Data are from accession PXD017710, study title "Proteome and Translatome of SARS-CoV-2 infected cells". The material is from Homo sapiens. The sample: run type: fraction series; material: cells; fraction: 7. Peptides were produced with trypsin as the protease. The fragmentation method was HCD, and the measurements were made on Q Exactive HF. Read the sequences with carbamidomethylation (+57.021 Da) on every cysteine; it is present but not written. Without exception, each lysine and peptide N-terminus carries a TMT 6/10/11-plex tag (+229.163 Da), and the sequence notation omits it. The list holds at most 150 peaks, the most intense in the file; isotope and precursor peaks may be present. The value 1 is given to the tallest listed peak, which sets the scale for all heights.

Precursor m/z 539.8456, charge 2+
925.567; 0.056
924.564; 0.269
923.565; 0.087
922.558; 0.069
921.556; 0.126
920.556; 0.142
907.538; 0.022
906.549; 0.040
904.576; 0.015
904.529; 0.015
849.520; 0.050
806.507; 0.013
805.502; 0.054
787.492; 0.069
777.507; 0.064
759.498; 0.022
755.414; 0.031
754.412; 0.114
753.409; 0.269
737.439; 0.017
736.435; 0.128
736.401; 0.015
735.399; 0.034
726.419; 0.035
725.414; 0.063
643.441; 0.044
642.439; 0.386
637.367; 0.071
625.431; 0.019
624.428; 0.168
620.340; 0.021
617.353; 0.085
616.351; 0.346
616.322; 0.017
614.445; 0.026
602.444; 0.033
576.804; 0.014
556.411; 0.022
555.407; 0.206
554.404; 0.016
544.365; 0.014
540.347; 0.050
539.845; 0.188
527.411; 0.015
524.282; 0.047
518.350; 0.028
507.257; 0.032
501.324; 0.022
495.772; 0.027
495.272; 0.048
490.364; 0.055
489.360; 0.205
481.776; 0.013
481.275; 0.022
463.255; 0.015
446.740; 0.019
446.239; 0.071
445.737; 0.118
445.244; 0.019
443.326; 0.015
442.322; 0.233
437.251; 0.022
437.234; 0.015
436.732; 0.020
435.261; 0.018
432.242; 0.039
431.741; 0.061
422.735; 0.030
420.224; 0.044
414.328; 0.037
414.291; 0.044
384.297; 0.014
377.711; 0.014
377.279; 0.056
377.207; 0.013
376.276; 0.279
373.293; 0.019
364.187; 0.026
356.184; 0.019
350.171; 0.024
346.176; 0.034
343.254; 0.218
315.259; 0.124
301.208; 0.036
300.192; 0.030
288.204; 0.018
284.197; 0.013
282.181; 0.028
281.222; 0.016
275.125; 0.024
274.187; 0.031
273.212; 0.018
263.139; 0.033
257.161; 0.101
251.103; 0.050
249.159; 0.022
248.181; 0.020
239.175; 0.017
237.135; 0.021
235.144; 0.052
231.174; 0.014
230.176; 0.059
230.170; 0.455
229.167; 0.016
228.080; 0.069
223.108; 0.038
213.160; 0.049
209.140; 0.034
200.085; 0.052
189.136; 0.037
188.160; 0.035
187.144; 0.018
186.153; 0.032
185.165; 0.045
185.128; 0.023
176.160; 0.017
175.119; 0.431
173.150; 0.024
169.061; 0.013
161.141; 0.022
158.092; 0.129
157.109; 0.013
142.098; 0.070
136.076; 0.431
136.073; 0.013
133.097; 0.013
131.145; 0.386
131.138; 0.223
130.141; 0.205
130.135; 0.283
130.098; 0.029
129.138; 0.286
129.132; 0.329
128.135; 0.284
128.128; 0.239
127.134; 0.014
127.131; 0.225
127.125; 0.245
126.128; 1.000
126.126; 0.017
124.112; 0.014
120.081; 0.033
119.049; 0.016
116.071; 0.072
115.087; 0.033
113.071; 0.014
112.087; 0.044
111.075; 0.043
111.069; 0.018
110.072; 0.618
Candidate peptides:
#1 LVLSYVR	95%
Modified residues: only the fixed ones | Formula: C48[13C]4H88N11[15N]O12 | Calculated mass: 1077.6749 Da | Error: +1.6 ppm | Share of listed intensity explained: 60% | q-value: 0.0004 | Measured neutral mass: 1077.677 Da
Identified fragments: imm(R-NH3) 112.087, reporter 126.126, reporter 126.128, reporter 127.125, reporter 127.131, reporter 127.134, reporter 128.128, reporter 128.135, reporter 129.132, reporter 129.138, reporter 130.135, reporter 130.141, reporter 131.138, reporter 131.145, imm(Y) 136.076, y1-H2O 157.109, y1-NH3 158.092, y1 175.119, whole tag 230.170, whole tag 13C 231.174, y2-NH3 257.161, y2 274.187, internal VLS-H2O 282.181, internal VLS 300.192, a1 315.259, b1 343.254, internal LSY-H2O 346.176, internal SYV 350.171, internal LSY 364.187, a2 414.328, y3-NH3 420.224, y3 437.251, b2 442.322, b2 13C 443.326, internal VLSY 463.255, y4-NH3 507.257, y4 524.282, a3 527.411, precursor++ 539.845, precursor++ 13C 540.347, b3 555.407, b3 13C 556.411, a4 614.445, y5-NH3 620.340, b4-H2O 624.428, b4-H2O 13C 625.431, y5 637.367, b4 642.439, b4 13C 643.441, y6 736.435, y6 13C 737.439, a5 777.507, b5-H2O 787.492, b5 805.502, b5 13C 806.507, b6 904.576